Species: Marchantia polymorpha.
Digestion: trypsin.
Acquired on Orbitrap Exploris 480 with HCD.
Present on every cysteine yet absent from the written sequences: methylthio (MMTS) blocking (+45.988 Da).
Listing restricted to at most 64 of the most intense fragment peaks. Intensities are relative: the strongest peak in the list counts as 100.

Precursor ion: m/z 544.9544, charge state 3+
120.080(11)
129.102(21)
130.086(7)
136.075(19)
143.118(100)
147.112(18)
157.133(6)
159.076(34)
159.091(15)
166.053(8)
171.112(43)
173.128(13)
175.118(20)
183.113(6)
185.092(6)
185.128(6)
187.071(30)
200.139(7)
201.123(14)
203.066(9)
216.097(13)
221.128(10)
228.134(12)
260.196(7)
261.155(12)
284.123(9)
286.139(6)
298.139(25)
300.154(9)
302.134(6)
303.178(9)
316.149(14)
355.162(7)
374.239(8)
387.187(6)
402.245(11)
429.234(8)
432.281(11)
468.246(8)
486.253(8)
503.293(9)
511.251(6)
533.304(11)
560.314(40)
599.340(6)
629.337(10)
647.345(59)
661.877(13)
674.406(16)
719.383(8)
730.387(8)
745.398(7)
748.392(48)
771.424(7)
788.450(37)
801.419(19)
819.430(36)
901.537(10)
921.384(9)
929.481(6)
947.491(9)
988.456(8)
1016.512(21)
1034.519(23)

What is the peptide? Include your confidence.
1. AVDSLLSQATSGTVQR (high)

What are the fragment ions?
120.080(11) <unassigned>
129.102(21) <unassigned>
130.086(7) <unassigned>
136.075(19) <unassigned>
143.118(100) <a2>
147.112(18) <unassigned>
157.133(6) <unassigned>
159.076(34) <int GT>
159.091(15) <unassigned>
166.053(8) <unassigned>
171.112(43) <b2>
173.128(13) <int SL-CO>
175.118(20) <y1>
183.113(6) <int SL-H2O>
185.092(6) <unassigned>
185.128(6) <unassigned>
187.071(30) <unassigned>
200.139(7) <int VQ-CO>
201.123(14) <int SL>
203.066(9) <int DS>
216.097(13) <int SQ>
221.128(10) <unassigned>
228.134(12) <int VQ>
260.196(7) <unassigned>
261.155(12) <unassigned>
284.123(9) <int VDS-H2O>
286.139(6) <b3>
298.139(25) <int DSL-H2O>
300.154(9) <unassigned>
302.134(6) <int VDS>
303.178(9) <y2>
316.149(14) <int DSL>
355.162(7) <b4-H2O>
374.239(8) <unassigned>
387.187(6) <unassigned>
402.245(11) <y3>
429.234(8) <int DSLL>
432.281(11) <unassigned>
468.246(8) <b5-H2O>
486.253(8) <b5>
503.293(9) <y4>
511.251(6) <unassigned>
533.304(11) <unassigned>
560.314(40) <y5>
599.340(6) <b6>
629.337(10) <y6-H2O>
647.345(59) <y6>
661.877(13) <unassigned>
674.406(16) <unassigned>
719.383(8) <unassigned>
730.387(8) <y7-H2O>
745.398(7) <unassigned>
748.392(48) <y7>
771.424(7) <unassigned>
788.450(37) <unassigned>
801.419(19) <y8-H2O>
819.430(36) <y8>
901.537(10) <unassigned>
921.384(9) <unassigned>
929.481(6) <y9-H2O>
947.491(9) <y9>
988.456(8) <unassigned>
1016.512(21) <y10-H2O>
1034.519(23) <y10>

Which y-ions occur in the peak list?
y1, y2, y3, y4, y5, y6, y7, y8, y9 and y10.

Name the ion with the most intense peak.
mz=143.118; ion=a2; description=the first 2 residues (AV), charge 1+, minus CO

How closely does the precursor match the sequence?
m/z calculated: 544.9566. Resulting error: -4.0 ppm.

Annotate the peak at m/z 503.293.
m/z 503.293 corresponds to y4, i.e. the last 4 residues (TVQR), charge 1+.